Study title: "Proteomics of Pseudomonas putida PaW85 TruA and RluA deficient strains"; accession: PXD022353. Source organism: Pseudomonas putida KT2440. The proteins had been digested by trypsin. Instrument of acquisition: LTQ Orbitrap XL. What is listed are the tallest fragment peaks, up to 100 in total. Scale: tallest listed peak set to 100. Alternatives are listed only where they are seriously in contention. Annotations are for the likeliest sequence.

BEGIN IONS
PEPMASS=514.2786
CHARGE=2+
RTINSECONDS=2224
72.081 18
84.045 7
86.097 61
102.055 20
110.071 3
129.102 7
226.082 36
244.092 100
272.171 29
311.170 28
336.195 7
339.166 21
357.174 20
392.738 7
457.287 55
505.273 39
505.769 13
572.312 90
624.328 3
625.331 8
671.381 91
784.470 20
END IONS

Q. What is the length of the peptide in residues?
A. 9 residues in total.

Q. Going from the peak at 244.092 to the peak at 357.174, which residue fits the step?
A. The peaks are 113.082 apart, matching leucine or isoleucine (L/I) with residue mass 113.084.

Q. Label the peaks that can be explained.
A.
  72.08 imm. V
  84.05 imm. E-H2O
  86.10 imm. L/I
  102.06 a1
  226.08 b2-H2O
  244.09 b2
  272.17 y2
  336.20 y6²⁺
  339.17 b3-H2O
  357.17 b3
  392.74 y7²⁺
  457.29 y4
  505.27 p-H2O²⁺
  505.77 p-NH3²⁺
  572.31 y5
  671.38 y6
  784.47 y7

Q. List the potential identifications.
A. {"ENIVN(+0.98)GKPR": "99%"}

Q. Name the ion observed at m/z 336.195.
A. m/z 336.195: y6²⁺, the last 6 residues (VNGKPR), charge 2+.

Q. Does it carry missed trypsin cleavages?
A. None.

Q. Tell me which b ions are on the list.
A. b2 and b3.

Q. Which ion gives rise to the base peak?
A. The peak at m/z 244.092 is assigned to b2, which represents the first 2 residues (EN), charge 1+.